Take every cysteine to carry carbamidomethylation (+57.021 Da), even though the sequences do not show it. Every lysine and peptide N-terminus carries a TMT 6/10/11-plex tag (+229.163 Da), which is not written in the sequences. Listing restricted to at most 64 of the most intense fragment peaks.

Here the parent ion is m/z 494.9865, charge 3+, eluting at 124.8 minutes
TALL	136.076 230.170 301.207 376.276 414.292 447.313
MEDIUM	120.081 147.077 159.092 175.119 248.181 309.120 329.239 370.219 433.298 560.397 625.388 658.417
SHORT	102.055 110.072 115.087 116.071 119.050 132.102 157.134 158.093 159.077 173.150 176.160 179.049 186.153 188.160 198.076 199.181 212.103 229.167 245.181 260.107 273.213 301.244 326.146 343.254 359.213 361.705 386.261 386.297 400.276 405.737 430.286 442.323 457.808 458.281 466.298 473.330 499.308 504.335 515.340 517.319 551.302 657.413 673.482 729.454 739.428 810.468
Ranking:
1. AIPNNAIIAK: 99%
Modified residues: only the fixed ones | Chemical formula: C62[13C]8H121N15[15N]2O17 | Calculated monoisotopic mass: 1481.9335 Da | Mass error: +2.8 ppm | Explained intensity: 50% | Backbone bonds with an ion: 8 of 9 | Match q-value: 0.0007 | Precursor neutral mass: 1481.938 Da
Annotation: 230.170 -> cleaved tag, 273.213 -> a1, 301.207 -> b1, 326.146 -> int(PNN), 376.276 -> y1, 386.297 -> a2, 414.292 -> b2, 430.286 -> y2-NH3, 447.313 -> y2, 560.397 -> y3, 625.388 -> b4, 673.482 -> y4, 739.428 -> b5, 810.468 -> b6

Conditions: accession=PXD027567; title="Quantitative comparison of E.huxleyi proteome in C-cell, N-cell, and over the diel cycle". Sample species: Emiliania huxleyi. The peptides result from digestion with trypsin. Measured on Q Exactive HF (HCD).